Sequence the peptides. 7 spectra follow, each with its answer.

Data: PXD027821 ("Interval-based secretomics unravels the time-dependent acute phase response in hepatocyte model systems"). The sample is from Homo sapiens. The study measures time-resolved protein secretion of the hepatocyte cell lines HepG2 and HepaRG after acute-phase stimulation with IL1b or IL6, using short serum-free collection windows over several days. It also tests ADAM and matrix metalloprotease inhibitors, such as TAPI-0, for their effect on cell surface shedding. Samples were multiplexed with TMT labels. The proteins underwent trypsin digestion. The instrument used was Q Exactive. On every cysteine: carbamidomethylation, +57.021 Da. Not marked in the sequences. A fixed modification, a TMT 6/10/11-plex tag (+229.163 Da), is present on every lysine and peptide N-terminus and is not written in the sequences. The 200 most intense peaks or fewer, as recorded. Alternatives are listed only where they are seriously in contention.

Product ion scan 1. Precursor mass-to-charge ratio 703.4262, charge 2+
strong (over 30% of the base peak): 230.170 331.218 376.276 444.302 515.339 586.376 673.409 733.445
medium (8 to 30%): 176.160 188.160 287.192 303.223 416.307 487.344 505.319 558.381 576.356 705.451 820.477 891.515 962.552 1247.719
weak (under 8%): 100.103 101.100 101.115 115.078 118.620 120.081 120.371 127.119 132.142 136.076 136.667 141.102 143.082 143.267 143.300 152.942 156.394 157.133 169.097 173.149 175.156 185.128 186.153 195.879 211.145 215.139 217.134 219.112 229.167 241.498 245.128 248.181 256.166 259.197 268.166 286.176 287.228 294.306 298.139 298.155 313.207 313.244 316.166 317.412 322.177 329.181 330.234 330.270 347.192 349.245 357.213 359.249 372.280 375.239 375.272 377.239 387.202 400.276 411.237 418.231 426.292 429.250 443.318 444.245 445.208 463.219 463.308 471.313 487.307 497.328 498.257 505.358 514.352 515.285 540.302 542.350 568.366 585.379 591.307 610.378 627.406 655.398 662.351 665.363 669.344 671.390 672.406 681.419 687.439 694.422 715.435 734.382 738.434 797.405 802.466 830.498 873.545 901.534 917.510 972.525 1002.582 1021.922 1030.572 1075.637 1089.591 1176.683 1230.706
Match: TLAAFPAEK [99%]
Explained intensity: 83%
Protein's organism: Homo sapiens
Neutral mass: 1404.838 Da
Fragment assignments: y(1) (376.276), y(2) (505.319), y(3) (576.356), y(4) (673.409), y(5) (820.477), y(6) (891.515), y(7) (962.552), y(8) (1075.637), b(1) (331.218), b(2) (444.302), b(3) (515.339), b(4) (586.376), b(5) (733.445), b(6) (830.498), b(7) (901.534), b(8) (1030.572), y(1)-NH3 (359.249), y(2)-H2O (487.307), y(4)-H2O (655.398), y(5)-H2O (802.466), b(2)-H2O (426.292), b(3)-H2O (497.328), b(4)-H2O (568.366), b(5)-H2O (715.435), a(1) (303.223), a(2) (416.307), a(3) (487.344), a(4) (558.381), a(5) (705.451), a(7) (873.545), a(8) (1002.582), p-H2O(2+) (694.422), int(PA-CO) (141.102), int(AA) (143.082), int(LA-CO) (157.133), int(PA) (169.097), int(LA) (185.128), int(FP-CO) (217.134), int(AF) (219.112), int(FP) (245.128), int(LAA) (256.166), int(PAE) (298.139), int(AFP) (316.166), int(AAFP) (387.202), int(FPAE) (445.208), F immonium (120.081), tag ion (230.170), reporter ion (127.119)

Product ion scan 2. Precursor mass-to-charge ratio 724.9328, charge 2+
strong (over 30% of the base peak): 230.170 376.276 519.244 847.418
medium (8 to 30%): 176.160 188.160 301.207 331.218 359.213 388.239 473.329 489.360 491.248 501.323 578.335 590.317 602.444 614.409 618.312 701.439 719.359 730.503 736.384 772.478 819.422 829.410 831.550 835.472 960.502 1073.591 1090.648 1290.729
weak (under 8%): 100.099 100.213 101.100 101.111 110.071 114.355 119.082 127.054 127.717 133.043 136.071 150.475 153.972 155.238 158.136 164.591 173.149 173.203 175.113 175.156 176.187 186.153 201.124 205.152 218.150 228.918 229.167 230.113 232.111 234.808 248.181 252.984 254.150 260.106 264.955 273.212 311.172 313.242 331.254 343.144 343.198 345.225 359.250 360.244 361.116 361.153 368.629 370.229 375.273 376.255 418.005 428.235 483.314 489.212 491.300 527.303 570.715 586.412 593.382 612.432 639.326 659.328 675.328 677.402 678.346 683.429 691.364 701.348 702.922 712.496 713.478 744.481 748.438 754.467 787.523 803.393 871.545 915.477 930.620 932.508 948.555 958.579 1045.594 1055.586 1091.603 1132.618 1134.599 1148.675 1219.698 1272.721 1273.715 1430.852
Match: ASLISAVSDK [90%]
Explained intensity: 37%
Neutral mass: 1447.851 Da
Fragment assignments: y(1) (376.276), y(2) (491.300), y(3) (578.335), y(4) (677.402), y(5) (748.438), y(6) (835.472), y(7) (948.555), y(9) (1148.675), b(1) (301.207), b(2) (388.239), b(3) (501.323), b(4) (614.409), b(5) (701.439), b(6) (772.478), b(7) (871.545), b(8) (958.579), y(1)-NH3 (359.250), b(2)-H2O (370.229), b(3)-H2O (483.314), b(5)-H2O (683.429), b(6)-H2O (754.467), b(9)-H2O (1055.586), a(1) (273.212), a(2) (360.244), a(3) (473.329), a(4) (586.412), a(6) (744.481), tag ion (230.170)
Likely interfering peptide: CELSQLLK, 2+, precursor 724.93. Ions: y(2) (489.360), b(2) (519.244), y(3) (602.444), b(4) (719.359), y(4) (730.503), b(5) (847.418), y(6) (930.620), b(6) (960.502), b(7) (1073.591)

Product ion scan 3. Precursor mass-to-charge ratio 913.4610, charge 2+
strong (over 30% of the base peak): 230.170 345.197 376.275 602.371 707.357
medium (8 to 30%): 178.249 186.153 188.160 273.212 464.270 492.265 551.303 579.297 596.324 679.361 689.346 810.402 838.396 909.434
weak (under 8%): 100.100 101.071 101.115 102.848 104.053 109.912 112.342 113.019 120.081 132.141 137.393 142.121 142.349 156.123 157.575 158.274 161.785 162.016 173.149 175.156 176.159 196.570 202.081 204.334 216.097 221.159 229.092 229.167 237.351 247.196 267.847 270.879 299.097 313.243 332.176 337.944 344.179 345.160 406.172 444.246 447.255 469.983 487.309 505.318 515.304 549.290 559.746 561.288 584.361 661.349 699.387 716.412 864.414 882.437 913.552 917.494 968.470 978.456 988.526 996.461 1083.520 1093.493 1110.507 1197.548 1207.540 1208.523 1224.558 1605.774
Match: DFSQMASNNPEK [99%]
Explained intensity: 72%
Protein's organism: Homo sapiens
Neutral mass: 1824.907 Da
Fragment assignments: y(1) (376.275), y(2) (505.318), y(3) (602.371), y(4) (716.412), y(6) (917.494), y(7) (988.526), b(1) (345.197), b(2) (492.265), b(3) (579.297), b(4) (707.357), b(5) (838.396), b(6) (909.434), b(7) (996.461), b(8) (1110.507), b(9) (1224.558), y(2)-H2O (487.309), y(3)-H2O (584.361), y(4)-NH3 (699.387), b(3)-H2O (561.288), b(4)-H2O (689.346), b(7)-H2O (978.456), a(2) (464.270), a(3) (551.303), a(4) (679.361), a(5) (810.402), a(7) (968.470), int(SN) (202.081), int(SQ) (216.097), int(NN) (229.092), Q immonium (101.071), M immonium (104.053), F immonium (120.081), tag ion (230.170)

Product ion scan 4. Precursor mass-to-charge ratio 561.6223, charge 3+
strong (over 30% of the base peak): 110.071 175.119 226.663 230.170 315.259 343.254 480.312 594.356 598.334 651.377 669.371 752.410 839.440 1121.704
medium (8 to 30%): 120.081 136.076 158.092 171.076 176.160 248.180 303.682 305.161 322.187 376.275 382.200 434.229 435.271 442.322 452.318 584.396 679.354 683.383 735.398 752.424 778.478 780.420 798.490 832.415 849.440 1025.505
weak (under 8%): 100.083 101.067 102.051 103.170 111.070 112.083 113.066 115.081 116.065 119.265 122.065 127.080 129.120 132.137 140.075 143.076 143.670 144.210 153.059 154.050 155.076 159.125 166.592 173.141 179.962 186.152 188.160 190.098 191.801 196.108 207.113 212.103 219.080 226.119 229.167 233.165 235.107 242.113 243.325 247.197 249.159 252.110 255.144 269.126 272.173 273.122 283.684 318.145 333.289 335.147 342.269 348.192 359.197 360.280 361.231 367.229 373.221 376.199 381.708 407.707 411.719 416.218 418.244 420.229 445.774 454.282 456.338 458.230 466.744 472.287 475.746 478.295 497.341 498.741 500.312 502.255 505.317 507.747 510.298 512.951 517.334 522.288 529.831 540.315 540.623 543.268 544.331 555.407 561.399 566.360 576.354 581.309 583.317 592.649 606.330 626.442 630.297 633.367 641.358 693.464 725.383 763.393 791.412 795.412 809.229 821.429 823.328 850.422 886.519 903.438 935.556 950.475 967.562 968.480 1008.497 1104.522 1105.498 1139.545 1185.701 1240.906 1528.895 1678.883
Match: IHNGESM(ox)AYLFR [99%]
Explained intensity: 63%
Protein's organism: Homo sapiens
Neutral mass: 1681.845 Da
Fragment assignments: y(1) (175.119), y(2) (322.187), y(3) (435.271), y(4) (598.334), y(5) (669.371), y(7) (903.438), b(1) (343.254), b(2) (480.312), b(3) (594.356), b(4) (651.377), b(5) (780.420), b(6)(2+) (434.229), b(7)(2+) (507.747), b(8)(2+) (543.268), y(1)-NH3 (158.092), y(2)-NH3 (305.161), y(3)-NH3 (418.244), y(4)-NH3 (581.309), y(6)-CH4SO (752.410), y(7)-CH4SO (839.440), y(8)-CH4SO (968.480), y(9)-CH4SO (1025.505), y(10)-CH4SO (1139.545), b(4)-H2O (633.367), b(5)-NH3 (763.393), b(5)-H2O(2+) (381.708), b(5)-NH3(2+) (382.200), b(6)-H2O (849.440), b(6)-NH3 (850.422), b(7)-H2O(2+) (498.741), a(1) (315.259), a(2) (452.318), a(3) (566.360), a(5) (752.424), int(AY-CO) (207.113), int(M(ox)A) (219.080), int(AY) (235.107), int(HN) (252.110), int(AYL) (348.192), H immonium (110.071), F immonium (120.081), Y immonium (136.076), tag ion (230.170)

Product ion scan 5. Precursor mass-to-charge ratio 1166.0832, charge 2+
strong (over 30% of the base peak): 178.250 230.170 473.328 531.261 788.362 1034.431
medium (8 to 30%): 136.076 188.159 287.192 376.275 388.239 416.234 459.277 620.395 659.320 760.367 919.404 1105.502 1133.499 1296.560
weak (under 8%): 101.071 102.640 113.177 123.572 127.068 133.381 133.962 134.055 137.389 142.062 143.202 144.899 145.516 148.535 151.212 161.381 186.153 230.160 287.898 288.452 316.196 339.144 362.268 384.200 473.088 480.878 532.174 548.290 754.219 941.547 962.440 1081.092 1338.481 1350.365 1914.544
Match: GEDQEMDVYVSTQFPK [99%]
Explained intensity: 71%
Protein's organism: Homo sapiens
Neutral mass: 2330.152 Da
Fragment assignments: y(1) (376.275), y(2) (473.328), y(3) (620.395), b(1) (287.192), b(2) (416.234), b(3) (531.261), b(4) (659.320), b(5) (788.362), b(6) (919.404), b(7) (1034.431), b(8) (1133.499), b(9) (1296.560), a(2) (388.239), a(5) (760.367), a(8) (1105.502), Q immonium (101.071), Y immonium (136.076), tag ion (230.170)

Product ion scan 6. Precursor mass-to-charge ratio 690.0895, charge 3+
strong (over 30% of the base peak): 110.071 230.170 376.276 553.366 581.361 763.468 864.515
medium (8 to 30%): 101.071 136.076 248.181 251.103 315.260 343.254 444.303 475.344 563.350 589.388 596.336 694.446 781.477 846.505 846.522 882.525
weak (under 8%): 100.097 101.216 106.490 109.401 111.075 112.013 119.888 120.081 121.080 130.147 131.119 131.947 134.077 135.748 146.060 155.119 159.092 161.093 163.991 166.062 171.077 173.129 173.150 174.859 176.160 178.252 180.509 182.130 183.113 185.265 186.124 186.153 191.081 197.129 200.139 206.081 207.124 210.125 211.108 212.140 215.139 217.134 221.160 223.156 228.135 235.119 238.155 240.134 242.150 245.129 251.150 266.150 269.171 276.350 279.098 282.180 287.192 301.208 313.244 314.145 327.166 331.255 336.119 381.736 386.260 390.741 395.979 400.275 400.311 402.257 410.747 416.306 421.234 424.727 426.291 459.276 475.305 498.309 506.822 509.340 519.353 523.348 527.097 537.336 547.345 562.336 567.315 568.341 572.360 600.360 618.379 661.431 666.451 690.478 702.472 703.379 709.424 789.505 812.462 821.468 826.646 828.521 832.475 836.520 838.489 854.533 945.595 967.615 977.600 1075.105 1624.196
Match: ITHLSTLQVGSLNVK [99%]
Explained intensity: 70%
Protein's organism: Homo sapiens
Neutral mass: 2067.247 Da
Fragment assignments: y(1) (376.276), y(2) (475.344), y(3) (589.388), y(4) (702.472), y(5) (789.505), y(6) (846.522), y(7) (945.595), y(8)(2+) (537.336), b(1) (343.254), b(2) (444.303), b(3) (581.361), b(4) (694.446), b(5) (781.477), b(6) (882.525), b(7)(2+) (498.309), b(8)(2+) (562.336), y(3)-NH3 (572.360), y(6)-H2O (828.521), b(2)-H2O (426.291), b(3)-H2O (563.350), b(3)-H2O(2+) (282.180), b(5)-H2O (763.468), b(6)-H2O (864.515), b(7)-H2O (977.600), b(14)-NH3(2+) (838.489), a(1) (315.260), a(2) (416.306), a(3) (553.366), a(4) (666.451), a(6) (854.533), int(TL-H2O) (197.129), int(QV-CO) (200.139), int(TL) (215.139), int(HL-CO) (223.156), int(QV) (228.135), int(LQ) (242.150), int(HL) (251.150), Q immonium (101.071), H immonium (110.071), tag ion (230.170), reporter ion (130.147), H immonium 13C (111.075)

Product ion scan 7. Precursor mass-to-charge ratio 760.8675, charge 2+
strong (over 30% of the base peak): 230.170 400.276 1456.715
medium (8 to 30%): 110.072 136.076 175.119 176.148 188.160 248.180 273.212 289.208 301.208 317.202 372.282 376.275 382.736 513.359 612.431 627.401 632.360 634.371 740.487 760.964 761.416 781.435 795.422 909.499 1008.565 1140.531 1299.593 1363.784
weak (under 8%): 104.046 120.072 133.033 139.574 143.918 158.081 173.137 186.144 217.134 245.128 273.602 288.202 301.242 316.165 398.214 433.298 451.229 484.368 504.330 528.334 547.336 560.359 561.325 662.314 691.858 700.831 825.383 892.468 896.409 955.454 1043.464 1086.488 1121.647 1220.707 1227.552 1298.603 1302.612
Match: SPFAYCMM(ox)IR [90%]; or SPFAYCM(ox)MIR [10%]
The peaks do not settle the modification site.
Explained intensity: 35%
Protein's organism: Homo sapiens
Neutral mass: 1519.720 Da
Fragment assignments (first sequence): y(1) (175.119), y(2) (288.202), b(1) (317.202), b(3) (561.325), b(4) (632.360), b(5) (795.422), b(6) (955.454), b(7) (1086.488), y(5)-CH4SO (662.314), y(7)-CH4SO (896.409), y(9)-CH4SO (1140.531), a(1) (289.208), Y immonium (136.076), tag ion (230.170)